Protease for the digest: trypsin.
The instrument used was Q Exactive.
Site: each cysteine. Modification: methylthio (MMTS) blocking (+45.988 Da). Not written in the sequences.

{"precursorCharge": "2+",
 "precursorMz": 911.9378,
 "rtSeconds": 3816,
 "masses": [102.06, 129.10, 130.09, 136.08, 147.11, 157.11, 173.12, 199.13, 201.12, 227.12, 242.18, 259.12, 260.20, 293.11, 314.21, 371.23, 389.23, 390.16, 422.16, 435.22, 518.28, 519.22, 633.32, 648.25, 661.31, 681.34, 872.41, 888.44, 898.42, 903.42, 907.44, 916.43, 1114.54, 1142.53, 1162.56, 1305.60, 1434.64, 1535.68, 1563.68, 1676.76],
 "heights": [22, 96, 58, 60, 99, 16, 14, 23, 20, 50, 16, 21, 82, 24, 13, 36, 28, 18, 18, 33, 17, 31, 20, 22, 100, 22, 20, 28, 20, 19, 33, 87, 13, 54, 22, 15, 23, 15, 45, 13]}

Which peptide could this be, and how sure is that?
RFMPEPGTPEYEELK, confident, 99%

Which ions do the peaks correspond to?
ion	m/z
imm. E	102.06
y1-H2O	129.10
y1-NH3	130.09
imm. Y	136.08
y1	147.11
y2	260.20
int. EY	293.11
y3-H2O	371.23
int. EYE	422.16
b3	435.22
y4	518.28
a5	633.32
int. PEYEE	648.25
b5	661.31
y5	681.34
a8	888.44
b8-H2O	898.42
parent-NH3 2+	903.42
y7	907.44
b8	916.43
a10	1114.54
b10	1142.53
y10	1162.56
b11	1305.60
b12	1434.64
a13	1535.68
b13	1563.68
b14	1676.76